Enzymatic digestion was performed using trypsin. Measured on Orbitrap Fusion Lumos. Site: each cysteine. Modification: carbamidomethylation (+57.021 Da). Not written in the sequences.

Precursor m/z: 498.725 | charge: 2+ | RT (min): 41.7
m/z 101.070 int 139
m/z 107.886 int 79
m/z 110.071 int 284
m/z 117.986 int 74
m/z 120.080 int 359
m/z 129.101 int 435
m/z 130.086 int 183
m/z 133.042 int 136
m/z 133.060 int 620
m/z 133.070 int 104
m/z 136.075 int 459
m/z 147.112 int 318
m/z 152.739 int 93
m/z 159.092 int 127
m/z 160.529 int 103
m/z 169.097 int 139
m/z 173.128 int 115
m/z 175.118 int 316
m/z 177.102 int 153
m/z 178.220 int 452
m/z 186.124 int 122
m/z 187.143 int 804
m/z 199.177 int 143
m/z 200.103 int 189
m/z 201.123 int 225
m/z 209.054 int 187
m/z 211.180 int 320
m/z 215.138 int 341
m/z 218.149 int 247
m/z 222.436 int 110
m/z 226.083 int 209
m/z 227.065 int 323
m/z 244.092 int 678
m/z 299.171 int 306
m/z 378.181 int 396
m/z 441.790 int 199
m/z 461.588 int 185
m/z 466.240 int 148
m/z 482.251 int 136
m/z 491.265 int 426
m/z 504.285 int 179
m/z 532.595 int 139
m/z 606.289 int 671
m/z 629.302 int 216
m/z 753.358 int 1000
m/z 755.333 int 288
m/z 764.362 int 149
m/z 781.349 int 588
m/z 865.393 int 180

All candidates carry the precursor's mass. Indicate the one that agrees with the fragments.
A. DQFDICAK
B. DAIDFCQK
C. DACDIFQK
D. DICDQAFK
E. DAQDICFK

The answer is A.

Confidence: secure, 99%
Matched peaks:
ion	m/z
y1	147.112
y2	218.149
y3	378.181
y4	491.265
y5	606.289
y6	753.358
b2	244.092
y1-H2O	129.101
y1-NH3	130.086
y2-NH3	201.123
b2-H2O	226.083
b2-NH3	227.065
imm(Q)	101.070
imm(F)	120.080
imm(C(cam))	133.042